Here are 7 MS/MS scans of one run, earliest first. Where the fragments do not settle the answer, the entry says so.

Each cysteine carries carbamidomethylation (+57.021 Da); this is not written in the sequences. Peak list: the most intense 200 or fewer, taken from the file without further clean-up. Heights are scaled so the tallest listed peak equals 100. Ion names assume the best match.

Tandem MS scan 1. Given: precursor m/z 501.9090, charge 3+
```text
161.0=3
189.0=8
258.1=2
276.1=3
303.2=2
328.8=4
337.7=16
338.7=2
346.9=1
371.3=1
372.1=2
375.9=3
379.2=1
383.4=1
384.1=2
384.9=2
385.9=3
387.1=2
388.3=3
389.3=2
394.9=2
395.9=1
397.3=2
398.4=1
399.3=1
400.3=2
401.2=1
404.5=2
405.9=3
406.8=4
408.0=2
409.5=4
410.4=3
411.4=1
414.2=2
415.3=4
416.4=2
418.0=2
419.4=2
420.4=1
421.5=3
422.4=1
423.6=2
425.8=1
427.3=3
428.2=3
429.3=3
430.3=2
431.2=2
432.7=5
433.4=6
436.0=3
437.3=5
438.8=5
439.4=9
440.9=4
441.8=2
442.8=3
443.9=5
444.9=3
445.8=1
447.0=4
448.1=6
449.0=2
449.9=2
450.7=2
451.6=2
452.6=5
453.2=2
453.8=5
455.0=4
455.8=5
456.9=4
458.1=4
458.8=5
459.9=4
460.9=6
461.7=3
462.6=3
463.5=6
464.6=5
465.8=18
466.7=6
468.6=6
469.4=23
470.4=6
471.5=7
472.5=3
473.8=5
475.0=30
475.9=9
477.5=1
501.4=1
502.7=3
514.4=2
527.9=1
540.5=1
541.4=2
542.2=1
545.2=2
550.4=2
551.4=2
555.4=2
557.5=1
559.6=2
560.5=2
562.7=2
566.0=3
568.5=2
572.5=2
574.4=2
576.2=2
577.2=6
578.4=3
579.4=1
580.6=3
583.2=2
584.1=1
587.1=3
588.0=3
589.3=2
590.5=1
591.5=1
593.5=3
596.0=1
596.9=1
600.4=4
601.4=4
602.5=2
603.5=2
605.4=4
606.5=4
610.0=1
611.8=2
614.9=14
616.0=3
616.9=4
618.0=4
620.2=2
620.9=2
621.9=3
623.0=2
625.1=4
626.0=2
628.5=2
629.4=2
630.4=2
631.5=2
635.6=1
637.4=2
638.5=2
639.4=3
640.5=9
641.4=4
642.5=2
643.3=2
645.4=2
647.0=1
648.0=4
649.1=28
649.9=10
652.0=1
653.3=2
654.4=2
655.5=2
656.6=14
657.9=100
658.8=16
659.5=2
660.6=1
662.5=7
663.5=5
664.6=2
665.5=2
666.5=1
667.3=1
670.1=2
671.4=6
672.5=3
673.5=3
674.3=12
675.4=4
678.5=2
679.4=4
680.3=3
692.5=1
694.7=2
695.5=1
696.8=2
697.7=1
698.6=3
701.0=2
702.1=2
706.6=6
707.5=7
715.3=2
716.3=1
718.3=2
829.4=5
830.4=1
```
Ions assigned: 276.1 y2 +EK, 577.2 y5 +TAE, 674.3 y6 +P, 337.7 y6^2, 657.9 y12^2, 715.3 b7, 829.4 b8 +N, 649.1 y12-H2O^2, 578.4 y5 iso1, 675.4 y6 iso1, 716.3 b7 iso1, 830.4 b8 iso1
Putative peptide: TSPKGEDNPTAEEK picked at isotope +1
Probability correct: 0.90
Elemental formula: C61H99N17O27
Organism: Mesomycoplasma hyopneumoniae
Measured neutral mass: 1502.705 Da (M+1 peak)

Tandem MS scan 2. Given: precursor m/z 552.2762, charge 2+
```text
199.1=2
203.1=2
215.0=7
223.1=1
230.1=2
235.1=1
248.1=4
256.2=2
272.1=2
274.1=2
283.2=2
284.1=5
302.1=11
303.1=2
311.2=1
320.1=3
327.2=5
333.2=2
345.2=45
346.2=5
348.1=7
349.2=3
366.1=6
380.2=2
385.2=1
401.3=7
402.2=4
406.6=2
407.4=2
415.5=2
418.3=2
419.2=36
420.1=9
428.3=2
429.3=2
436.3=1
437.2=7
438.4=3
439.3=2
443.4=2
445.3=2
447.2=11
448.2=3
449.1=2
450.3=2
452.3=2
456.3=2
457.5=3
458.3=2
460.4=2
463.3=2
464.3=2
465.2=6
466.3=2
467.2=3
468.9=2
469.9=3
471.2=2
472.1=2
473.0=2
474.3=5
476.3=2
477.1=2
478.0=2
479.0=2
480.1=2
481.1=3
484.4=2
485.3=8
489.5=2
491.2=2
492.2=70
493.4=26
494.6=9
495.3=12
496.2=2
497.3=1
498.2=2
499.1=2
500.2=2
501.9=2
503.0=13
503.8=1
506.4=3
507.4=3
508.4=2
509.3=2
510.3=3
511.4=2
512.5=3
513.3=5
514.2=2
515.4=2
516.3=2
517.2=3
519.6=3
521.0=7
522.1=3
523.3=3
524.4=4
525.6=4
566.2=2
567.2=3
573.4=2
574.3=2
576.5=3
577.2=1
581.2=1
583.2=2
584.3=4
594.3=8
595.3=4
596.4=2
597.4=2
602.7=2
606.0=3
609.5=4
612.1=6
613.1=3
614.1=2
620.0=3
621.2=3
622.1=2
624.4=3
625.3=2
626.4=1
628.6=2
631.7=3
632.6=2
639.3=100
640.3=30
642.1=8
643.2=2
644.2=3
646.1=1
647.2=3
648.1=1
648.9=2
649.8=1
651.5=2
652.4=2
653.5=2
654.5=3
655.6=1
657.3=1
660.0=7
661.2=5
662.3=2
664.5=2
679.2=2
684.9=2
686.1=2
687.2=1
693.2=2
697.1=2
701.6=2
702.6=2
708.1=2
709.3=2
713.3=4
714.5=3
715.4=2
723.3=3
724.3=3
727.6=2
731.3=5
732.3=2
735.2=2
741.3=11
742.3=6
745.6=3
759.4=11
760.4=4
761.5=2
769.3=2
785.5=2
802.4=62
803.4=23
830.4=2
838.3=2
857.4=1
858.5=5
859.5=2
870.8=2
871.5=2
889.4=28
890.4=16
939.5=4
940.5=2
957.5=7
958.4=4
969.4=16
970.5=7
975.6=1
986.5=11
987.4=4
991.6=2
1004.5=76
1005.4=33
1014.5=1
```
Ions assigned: 248.1 y2 +TK, 345.2 y3 +P, 492.2 y4 +F, 639.3 y5 +F, 802.4 y6 +Y, 889.4 y7 +S, 1004.5 y8 +N[Deamidated], 503.0 y8^2, 215.0 b2 +VN[Deamidated], 302.1 b3 +S, 465.2 b4 +Y, 759.4 b6 +FF, 327.2 y3-H2O, 986.5 y8-H2O, 284.1 b3-H2O, 447.2 b4-H2O, 594.3 b5-H2O, 741.3 b6-H2O, 466.3 b4 iso1, 493.4 y4 iso1, 640.3 y5 iso1, 760.4 b6 iso1, 803.4 y6 iso1, 890.4 y7 iso1, 1005.4 y8 iso1
Putative peptide: VN[Deamidated]SYFFPTK
Probability correct: 0.99
Elemental formula: C54H74N10O15
Error: +3.9 ppm
Organism: Mesomycoplasma hyopneumoniae
Measured neutral mass: 1102.538 Da

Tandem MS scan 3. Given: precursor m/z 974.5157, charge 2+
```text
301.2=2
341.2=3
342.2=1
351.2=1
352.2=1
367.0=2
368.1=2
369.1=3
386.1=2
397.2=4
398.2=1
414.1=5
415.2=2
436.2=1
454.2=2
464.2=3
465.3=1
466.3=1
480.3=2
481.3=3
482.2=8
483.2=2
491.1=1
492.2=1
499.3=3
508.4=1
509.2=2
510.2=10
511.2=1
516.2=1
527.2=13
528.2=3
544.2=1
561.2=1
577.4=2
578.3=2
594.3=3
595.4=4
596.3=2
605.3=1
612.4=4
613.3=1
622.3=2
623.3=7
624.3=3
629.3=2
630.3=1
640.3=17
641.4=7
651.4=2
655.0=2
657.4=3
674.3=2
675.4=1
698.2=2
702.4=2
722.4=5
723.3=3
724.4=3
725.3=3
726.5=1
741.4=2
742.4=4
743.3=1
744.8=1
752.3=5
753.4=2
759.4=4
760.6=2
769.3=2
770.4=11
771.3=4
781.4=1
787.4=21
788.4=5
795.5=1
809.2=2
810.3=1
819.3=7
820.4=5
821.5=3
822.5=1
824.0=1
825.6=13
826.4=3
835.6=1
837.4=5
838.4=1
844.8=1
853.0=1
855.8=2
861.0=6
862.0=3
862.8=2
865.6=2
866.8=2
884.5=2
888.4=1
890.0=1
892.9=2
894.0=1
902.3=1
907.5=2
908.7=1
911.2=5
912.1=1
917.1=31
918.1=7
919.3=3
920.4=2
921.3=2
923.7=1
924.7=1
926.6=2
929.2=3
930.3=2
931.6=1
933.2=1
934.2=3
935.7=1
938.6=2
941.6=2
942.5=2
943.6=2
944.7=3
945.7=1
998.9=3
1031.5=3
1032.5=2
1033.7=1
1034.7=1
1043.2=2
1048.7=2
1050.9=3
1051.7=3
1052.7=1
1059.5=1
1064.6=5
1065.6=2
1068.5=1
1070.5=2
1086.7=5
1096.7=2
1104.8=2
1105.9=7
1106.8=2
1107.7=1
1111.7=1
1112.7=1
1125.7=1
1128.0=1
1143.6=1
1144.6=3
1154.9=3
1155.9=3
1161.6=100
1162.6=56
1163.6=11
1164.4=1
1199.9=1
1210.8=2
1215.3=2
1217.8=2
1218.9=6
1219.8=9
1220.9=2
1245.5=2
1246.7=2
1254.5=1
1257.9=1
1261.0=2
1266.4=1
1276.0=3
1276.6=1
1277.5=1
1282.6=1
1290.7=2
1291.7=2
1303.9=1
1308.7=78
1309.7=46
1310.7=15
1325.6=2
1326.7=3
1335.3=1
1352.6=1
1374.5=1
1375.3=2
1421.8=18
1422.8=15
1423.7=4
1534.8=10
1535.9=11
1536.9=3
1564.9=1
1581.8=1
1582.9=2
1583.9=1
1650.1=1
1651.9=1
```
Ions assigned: 480.3 y4, 594.3 y5 +N, 651.4 y6 +G, 722.4 y7 +A, 837.4 y8 +D, 1064.6 y10 +NL, 1161.6 y11 +P, 1308.7 y12 +F, 1421.8 y13 +I, 1534.8 y14 +L, 301.2 b3 +NAN[Deamidated], 414.1 b4 +I, 527.2 b5 +L, 640.3 b6 +I, 787.4 b7 +F, 1144.6 y11-NH3, 1291.7 y12-NH3, 397.2 b4-NH3, 509.2 b5-H2O, 510.2 b5-NH3, 623.3 b6-NH3, 770.4 b7-NH3, 499.3 a5, 612.4 a6, 759.4 a7, 1326.7 a13, 398.2 b4-NH3 iso1, 415.2 b4 iso1, 511.2 b5-NH3 iso1, 528.2 b5 iso1, 624.3 b6-NH3 iso1, 641.4 b6 iso1, 723.3 y7 iso1, 771.3 b7-NH3 iso1, 788.4 b7 iso1, 838.4 y8 iso1, 1065.6 y10 iso1, 1162.6 y11 iso1, 1309.7 y12 iso1, 1422.8 y13 iso1, 1535.9 y14 iso1
Putative peptide: NAN[Deamidated]ILIFPNLDAGNIGYK
Probability correct: 0.50
Also possible: N[Deamidated]ANILIFPNLDAGNIGYK (0.45)
Organism: Mesomycoplasma hyopneumoniae
Measured neutral mass: 1947.017 Da

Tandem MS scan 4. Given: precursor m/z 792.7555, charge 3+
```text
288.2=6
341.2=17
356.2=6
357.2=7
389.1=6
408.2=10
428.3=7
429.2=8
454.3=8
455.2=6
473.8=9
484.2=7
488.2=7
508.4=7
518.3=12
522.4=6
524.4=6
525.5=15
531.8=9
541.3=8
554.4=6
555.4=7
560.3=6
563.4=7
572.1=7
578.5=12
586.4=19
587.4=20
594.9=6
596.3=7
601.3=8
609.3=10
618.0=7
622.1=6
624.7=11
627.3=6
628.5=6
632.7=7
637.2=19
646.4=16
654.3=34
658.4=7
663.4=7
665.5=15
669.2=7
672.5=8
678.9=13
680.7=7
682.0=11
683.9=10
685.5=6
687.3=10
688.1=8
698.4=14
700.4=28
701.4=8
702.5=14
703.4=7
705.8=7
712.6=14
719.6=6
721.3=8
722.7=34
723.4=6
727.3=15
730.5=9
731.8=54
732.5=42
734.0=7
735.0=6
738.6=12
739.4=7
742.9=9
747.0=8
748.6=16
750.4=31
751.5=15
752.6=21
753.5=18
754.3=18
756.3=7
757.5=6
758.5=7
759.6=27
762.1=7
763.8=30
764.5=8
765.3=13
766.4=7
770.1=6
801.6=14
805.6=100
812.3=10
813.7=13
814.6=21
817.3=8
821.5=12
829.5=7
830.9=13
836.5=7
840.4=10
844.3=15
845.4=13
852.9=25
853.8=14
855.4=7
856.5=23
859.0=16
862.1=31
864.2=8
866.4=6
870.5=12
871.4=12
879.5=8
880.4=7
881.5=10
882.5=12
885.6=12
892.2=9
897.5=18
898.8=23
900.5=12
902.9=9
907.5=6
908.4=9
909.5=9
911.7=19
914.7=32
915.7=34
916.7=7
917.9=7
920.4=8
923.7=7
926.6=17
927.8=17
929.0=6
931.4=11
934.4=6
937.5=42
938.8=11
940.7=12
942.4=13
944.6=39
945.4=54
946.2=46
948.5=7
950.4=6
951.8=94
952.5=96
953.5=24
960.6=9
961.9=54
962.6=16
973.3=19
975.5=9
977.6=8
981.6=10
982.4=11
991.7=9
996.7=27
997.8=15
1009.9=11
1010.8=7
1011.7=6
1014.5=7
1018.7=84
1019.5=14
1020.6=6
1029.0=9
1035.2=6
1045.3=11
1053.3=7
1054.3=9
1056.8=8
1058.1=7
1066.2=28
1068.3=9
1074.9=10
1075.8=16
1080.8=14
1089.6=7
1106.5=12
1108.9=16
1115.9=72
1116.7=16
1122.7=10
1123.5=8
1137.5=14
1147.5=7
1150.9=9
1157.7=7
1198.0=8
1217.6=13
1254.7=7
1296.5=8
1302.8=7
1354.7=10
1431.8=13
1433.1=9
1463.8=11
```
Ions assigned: 730.5 y6, 844.3 y7 +N, 945.4 y8 +T, 731.8 y13^2, 805.6 y14^2 +F, 862.1 y15^2 +I, 926.6 y16^2 +E, 961.9 y17^2 +A, 1018.7 y18^2 +L, 341.2 b3 +NLI, 454.3 b4 +L, 654.3 b6 +AE, 914.7 b8 +IF, 578.5 b11^2 +PGS, 1302.8 b12 +F, 1431.8 b13 +E, 944.6 b17^2, 1115.9 b20^2 +N[Deamidated]QV, 750.4 b7-NH3, 1066.2 b19^2 or y19-H2O^2, 751.5 b7-NH3 iso1
Putative peptide: NLILAEIFPGSFETNQIN[Deamidated]QVK
Probability correct: 0.60
Also possible: NLILAEIFPGSFETNQINQ[Deamidated]VK (0.15); NLILAEIFPGSFETN[Deamidated]QINQVK (0.10)
Organism: Mesomycoplasma hyopneumoniae
Measured neutral mass: 2375.245 Da

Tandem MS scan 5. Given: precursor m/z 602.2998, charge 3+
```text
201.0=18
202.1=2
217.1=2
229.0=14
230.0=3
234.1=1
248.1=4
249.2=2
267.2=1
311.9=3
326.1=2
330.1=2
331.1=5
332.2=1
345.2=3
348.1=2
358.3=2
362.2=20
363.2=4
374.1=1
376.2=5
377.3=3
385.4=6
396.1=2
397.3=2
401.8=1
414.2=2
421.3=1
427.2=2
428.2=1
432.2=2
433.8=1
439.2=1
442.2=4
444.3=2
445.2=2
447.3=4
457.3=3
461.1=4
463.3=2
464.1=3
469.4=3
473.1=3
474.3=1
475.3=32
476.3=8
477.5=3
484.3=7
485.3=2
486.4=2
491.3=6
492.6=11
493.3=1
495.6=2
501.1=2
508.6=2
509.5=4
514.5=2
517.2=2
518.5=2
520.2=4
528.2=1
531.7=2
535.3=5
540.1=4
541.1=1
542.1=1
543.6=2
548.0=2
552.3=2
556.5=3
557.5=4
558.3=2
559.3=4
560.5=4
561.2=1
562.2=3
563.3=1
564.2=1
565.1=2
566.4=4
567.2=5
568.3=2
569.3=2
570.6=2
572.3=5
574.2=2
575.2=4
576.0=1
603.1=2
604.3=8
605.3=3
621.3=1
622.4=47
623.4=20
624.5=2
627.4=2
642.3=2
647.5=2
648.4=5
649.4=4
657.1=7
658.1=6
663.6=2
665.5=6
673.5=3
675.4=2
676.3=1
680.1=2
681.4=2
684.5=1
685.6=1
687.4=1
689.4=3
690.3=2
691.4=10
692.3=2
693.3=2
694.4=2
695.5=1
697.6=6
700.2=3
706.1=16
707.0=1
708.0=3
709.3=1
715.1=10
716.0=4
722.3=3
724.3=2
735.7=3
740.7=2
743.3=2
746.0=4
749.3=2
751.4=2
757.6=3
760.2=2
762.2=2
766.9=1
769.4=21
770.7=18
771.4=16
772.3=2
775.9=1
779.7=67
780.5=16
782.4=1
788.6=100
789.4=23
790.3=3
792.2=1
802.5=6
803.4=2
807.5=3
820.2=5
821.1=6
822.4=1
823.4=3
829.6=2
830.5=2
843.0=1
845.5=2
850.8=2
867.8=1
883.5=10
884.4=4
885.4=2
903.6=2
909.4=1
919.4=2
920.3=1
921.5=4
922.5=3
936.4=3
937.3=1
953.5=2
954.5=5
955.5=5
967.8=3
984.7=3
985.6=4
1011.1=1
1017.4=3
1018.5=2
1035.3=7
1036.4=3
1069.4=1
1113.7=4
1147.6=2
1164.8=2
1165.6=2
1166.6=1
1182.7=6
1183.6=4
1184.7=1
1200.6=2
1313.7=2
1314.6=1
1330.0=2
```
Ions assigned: 248.1 y2 +TK, 362.2 y3 +N, 475.3 y4 +L, 622.4 y5 +F, 769.4 y6 +F, 883.5 y7 +N, 442.2 y7^2, 492.6 y8^2 +T, 715.1 y12^2, 788.6 y13^2 +F, 229.0 b2 +DL, 376.2 b3 +F, 491.3 b4 +D, 604.3 b5 +L, 691.4 b6 +S, 921.5 b8 +ET, 345.2 y3-NH3, 457.3 y4-H2O, 751.4 y6-H2O, 706.1 y12-H2O^2, 201.0 a2, 363.2 y3 iso1, 476.3 y4 iso1, 623.4 y5 iso1, 692.3 b6 iso1, 884.4 y7 iso1, 922.5 b8 iso1
Putative peptide: DLFDLSETNFFLNTK picked at isotope +1
Probability correct: 0.99
Elemental formula: C83H122N18O27
Measured neutral mass: 1803.878 Da (M+1 peak)

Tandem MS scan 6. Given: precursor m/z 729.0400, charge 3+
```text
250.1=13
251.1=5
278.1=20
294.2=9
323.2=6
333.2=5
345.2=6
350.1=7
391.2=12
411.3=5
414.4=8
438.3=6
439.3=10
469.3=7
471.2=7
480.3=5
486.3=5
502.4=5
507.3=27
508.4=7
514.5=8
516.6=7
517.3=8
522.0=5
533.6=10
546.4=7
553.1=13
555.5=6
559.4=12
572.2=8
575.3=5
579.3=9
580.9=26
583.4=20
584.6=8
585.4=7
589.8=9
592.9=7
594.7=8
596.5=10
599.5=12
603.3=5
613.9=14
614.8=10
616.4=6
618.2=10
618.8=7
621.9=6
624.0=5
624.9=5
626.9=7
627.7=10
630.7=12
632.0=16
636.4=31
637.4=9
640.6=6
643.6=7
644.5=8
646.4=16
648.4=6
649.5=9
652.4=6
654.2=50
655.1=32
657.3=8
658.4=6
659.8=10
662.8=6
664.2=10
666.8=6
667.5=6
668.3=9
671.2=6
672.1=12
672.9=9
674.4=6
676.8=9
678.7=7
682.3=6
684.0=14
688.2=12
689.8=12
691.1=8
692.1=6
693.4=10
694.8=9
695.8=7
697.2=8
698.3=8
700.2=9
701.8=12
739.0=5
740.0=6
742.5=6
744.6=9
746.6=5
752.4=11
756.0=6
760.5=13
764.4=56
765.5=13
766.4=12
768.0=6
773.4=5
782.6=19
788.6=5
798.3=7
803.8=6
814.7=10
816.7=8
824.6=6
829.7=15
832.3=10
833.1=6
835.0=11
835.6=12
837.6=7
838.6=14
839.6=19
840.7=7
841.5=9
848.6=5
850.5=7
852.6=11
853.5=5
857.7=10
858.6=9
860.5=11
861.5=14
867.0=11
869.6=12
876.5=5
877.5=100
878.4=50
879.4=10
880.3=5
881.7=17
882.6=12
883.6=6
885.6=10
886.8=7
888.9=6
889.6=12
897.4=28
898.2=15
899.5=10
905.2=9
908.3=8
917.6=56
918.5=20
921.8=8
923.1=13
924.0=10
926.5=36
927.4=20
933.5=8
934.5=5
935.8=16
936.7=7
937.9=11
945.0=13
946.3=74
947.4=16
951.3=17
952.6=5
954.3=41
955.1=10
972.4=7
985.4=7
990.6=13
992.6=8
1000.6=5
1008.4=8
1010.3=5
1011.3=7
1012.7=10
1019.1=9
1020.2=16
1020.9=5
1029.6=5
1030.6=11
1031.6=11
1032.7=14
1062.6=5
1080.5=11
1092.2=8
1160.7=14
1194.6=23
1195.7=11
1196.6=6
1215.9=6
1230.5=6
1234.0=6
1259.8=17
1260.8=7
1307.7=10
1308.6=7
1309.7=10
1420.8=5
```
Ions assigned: 294.2 y2 +FK, 507.3 y4 +NV, 636.4 y5 +E, 764.4 y6 +Q, 877.5 y7 +L, 990.6 y8 +I, 553.1 y9^2 +N, 954.3 y16^2, 278.1 b2 +NY, 391.2 b3 +I, 1080.5 b9, 1194.6 b10 +N, 1307.7 b11 +I, 654.2 b11^2, 1420.8 b12 +L, 839.6 b14^2 +QE, 946.3 b16^2 +NV, 933.5 b8-H2O, 250.1 a2, 508.4 y4 iso1, 637.4 y5 iso1, 765.5 y6 iso1, 878.4 y7 iso1, 1195.7 b10 iso1, 1308.6 b11 iso1
Putative peptide: NYIENAFVENILQENVFK picked at isotope +1
Probability correct: 0.99
Elemental formula: C100H150N24O31
Organism: Mesomycoplasma hyopneumoniae
Measured neutral mass: 2184.098 Da (M+1 peak)

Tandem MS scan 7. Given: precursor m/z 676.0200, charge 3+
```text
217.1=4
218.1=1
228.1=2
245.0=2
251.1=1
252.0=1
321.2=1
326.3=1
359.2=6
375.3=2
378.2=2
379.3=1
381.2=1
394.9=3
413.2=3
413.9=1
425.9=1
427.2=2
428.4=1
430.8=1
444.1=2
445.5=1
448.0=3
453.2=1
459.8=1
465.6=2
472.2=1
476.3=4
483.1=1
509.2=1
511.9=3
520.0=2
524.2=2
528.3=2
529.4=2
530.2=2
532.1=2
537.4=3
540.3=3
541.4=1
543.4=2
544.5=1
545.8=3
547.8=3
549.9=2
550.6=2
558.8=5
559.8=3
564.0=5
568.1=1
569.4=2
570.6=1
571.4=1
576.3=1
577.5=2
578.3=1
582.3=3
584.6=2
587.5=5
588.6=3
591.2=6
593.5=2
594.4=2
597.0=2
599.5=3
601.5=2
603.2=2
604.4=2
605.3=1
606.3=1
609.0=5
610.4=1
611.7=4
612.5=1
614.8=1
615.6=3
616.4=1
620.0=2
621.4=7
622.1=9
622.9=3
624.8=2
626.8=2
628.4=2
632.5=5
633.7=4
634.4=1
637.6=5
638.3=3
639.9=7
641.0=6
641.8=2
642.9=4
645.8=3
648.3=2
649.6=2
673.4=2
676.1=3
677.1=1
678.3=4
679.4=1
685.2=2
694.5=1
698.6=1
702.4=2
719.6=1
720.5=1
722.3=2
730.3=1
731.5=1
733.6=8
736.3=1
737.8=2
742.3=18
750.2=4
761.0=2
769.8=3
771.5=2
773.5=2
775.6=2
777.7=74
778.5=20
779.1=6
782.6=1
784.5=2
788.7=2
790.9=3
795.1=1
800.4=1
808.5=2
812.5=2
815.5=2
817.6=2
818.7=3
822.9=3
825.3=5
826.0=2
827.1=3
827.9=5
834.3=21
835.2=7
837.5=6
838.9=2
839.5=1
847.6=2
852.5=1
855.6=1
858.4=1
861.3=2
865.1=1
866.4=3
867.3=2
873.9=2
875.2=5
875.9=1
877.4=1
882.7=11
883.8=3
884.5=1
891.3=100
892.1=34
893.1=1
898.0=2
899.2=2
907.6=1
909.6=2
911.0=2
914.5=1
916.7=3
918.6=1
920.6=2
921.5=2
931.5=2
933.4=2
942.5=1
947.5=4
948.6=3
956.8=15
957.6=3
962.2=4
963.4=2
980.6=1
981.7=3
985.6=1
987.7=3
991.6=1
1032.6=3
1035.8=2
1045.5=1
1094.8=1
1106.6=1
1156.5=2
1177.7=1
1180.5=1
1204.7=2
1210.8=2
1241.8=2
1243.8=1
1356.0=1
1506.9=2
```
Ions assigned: 413.2 y3 +HQ[Deamidated]K, 622.1 y9^2, 742.3 y11^2 +QI, 777.7 y12^2 +A, 834.3 y13^2 +L, 891.3 y14^2 +N, 956.8 y15^2 +M, 245.0 b2 +LM, 359.2 b3 +N, 733.6 y11-H2O^2, 217.1 a2, 882.7 y14-H2O^2 or y14-NH3^2
Putative peptide: LMNLAQIFNYYLEHQ[Deamidated]K
Probability correct: 0.45
Also possible: LMNLAQIFNYYLEHQK picked at isotope +1 (0.40)
Organism: Mesomycoplasma hyopneumoniae
Measured neutral mass: 2025.038 Da

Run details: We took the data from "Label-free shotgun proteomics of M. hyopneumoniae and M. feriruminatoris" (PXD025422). Species listed for the study: Mesomycoplasma hyopneumoniae 232 and Mycoplasma feriruminatoris. Washed cell pellets lysed in urea or SDS (FASP) buffer, reduced, alkylated, digested with Lys-C then trypsin, C18 desalted; nanoLC C18 120 min gradient on LTQ-Orbitrap Velos Pro, positive DDA top-20 CID. Recorded for this sample: strain: 232; material: cells; medium: Hayflick medium without glucose with 0.5% sodium pyruvate; time: 48 h growth. The protease here was trypsin. Mass spectrometer: LTQ Orbitrap Velos. Fragmentation method: CID. Low-resolution MS/MS; allow 0.5 m/z on fragment masses.